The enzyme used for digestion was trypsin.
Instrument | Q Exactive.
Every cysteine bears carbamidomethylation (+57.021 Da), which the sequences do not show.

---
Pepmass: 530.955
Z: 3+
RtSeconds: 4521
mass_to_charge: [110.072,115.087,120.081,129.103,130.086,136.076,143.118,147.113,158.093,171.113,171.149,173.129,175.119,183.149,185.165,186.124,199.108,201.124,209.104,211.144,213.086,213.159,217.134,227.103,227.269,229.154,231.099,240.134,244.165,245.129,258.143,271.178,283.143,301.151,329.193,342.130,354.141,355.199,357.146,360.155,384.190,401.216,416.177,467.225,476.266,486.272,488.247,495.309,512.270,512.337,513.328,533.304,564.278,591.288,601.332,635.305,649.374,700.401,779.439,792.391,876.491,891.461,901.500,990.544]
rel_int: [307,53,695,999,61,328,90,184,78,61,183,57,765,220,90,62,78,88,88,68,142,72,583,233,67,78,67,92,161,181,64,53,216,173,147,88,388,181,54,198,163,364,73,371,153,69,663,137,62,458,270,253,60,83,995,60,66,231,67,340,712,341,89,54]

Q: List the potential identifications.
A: {"TDHLPIDVVISPER": 0.99}

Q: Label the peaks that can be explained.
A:
mz,ion
110.072,imm(H)
158.093,y1-NH3
175.119,y1
354.141,b3
384.190,y3-NH3
401.216,y3
467.225,b4
488.247,y4
564.278,b5
601.332,y5
700.401,y6
792.391,b7
891.461,b8

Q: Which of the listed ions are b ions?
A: b3, b4, b5, b7 and b8.

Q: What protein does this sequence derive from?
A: Trk system potassium uptake protein TrkA (Pden_4126, A1B9J6), residues 115 to 128.

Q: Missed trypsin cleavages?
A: None were missed.

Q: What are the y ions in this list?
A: y1, y3, y4, y5 and y6.